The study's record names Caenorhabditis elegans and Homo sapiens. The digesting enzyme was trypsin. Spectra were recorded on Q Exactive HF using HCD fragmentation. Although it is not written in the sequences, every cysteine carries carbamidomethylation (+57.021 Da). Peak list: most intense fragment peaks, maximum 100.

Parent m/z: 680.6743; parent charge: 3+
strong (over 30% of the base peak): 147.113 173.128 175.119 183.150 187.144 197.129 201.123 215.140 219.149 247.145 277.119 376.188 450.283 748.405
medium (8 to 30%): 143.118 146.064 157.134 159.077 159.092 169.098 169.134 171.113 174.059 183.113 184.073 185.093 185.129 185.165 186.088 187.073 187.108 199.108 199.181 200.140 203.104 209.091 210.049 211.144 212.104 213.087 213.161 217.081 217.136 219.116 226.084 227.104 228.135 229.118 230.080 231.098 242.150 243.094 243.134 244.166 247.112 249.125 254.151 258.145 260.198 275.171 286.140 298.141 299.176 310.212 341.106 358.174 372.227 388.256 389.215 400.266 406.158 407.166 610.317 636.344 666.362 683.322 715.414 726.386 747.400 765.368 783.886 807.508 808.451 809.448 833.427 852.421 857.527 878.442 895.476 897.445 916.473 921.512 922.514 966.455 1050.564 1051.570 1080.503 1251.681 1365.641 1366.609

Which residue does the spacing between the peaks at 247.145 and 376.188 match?
Peak-to-peak difference 129.043; matches glutamate (E), residue mass 129.043.

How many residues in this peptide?
Its length is 18 residues.

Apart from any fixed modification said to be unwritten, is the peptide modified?
No modification to report.

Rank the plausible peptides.
VFEVSLGDLNNSEADFRK
Estimated confidence: confident, 99%

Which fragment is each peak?
147.113 y1, 219.149 a2, 247.145 b2, 358.174 b3-H2O, 376.188 b3, 450.283 y3, 636.344 y5, 683.322 y12^2, 852.421 y7, 897.445 y16^2, 966.455 y8, 1080.503 y9, 1365.641 y12

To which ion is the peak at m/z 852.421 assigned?
The m/z 852.421 peak is y7, meaning the last 7 residues (SEADFRK), charge 1+.